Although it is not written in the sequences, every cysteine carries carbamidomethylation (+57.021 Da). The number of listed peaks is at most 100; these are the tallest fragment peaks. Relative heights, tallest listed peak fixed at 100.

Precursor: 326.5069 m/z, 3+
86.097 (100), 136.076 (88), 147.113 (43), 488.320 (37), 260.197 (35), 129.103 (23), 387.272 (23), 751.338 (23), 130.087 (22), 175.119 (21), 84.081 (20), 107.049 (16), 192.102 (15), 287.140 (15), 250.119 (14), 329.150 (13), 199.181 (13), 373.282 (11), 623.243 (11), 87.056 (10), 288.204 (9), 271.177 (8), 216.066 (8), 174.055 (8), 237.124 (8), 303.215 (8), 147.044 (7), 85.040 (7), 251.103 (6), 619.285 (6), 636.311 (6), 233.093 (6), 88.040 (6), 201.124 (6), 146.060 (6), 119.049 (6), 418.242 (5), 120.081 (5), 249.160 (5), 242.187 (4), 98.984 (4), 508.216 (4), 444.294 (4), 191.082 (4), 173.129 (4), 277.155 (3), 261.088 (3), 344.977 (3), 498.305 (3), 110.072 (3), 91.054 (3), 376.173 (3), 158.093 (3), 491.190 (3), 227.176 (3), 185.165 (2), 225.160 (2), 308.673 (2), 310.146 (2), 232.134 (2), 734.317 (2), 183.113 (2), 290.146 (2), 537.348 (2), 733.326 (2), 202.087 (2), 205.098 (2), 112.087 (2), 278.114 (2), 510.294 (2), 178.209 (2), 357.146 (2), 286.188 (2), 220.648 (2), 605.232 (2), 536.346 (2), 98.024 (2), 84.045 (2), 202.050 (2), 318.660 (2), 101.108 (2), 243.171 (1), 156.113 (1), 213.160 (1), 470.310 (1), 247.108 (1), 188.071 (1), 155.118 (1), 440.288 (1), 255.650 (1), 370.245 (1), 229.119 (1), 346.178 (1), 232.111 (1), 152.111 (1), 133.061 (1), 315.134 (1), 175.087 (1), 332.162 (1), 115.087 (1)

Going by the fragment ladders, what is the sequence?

The precursor's neutral mass is 976.499 Da, given m/z 326.5069 and charge 3+.

y ladder, starting at 19.018 for water plus a proton, read from the C-terminus:
y1 147.113: +128.095 = K
y2 303.215: +156.102 = R
y3 418.242: +115.027 = D
y5 636.311: +218.069 = a mass that would fit A + M(+15.99), or M + S
y6 751.338: +115.027 = tentatively D
Interval from the last y ion to the full peptide (MH+): 226.17 = tentatively L/I + L/I

Partial sequence: <226.17><115.027><218.069>DRK.

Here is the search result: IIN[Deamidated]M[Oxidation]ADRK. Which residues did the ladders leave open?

II accounts for the 226.17 gap (calc. 226.168).
N[Deamidated] accounts for the 115.027 gap (calc. 115.027).
M[Oxidation]A accounts for the 218.069 gap (calc. 218.073).
The whole peptide comes to 976.501 Da, against 976.499 measured.

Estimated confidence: firm
Annotation: 147.11 y1; 303.22 y2; 152.11 y2 2+; 418.24 y3; 636.31 y5; 318.66 y5 2+; 751.34 y6; 376.17 y6 2+; 227.18 b2; 129.10 y1-H2O; 130.09 y1-NH3; 286.19 y2-NH3; 619.29 y5-NH3; 310.15 y5-NH3 2+; 733.33 y6-H2O; 734.32 y6-NH3; 199.18 a2; 84.08 imm. K-NH3; 86.10 imm. L/I; 88.04 imm. D; 101.11 imm. K; 112.09 imm. R-NH3